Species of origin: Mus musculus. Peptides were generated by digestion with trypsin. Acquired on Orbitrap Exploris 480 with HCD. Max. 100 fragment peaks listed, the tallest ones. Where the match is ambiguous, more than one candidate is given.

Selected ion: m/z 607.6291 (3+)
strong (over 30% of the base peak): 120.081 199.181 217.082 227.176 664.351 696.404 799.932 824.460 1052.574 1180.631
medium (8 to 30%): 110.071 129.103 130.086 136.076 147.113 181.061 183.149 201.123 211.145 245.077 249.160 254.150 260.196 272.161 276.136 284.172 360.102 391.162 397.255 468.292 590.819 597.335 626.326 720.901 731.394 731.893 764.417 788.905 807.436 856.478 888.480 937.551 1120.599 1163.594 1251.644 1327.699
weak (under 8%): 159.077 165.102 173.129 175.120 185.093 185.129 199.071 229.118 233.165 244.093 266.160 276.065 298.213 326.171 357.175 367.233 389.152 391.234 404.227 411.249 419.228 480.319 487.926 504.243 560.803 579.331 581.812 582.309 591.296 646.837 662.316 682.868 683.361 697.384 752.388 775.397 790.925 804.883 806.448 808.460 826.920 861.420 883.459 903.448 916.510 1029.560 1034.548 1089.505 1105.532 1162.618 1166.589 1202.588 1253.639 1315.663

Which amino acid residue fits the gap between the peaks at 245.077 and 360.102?
A residue mass of 115.027, that of aspartate (D), matches the observed gap of 115.025.

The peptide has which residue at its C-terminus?
It is lysine (K).

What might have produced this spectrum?
DEDPIMGFHQMFLLK (secure, 99%)

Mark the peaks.
110.07 H immonium
120.08 F immonium
129.10 y1-H2O
130.09 y1-NH3
147.11 y1
217.08 a2
245.08 b2
260.20 y2
360.10 b3
560.80 y9^2+
626.33 y10^2+
682.87 y11^2+
731.39 y12^2+
731.89 y12^2+ isotope
788.91 y13^2+
916.51 y7
1120.60 y9
1251.64 y10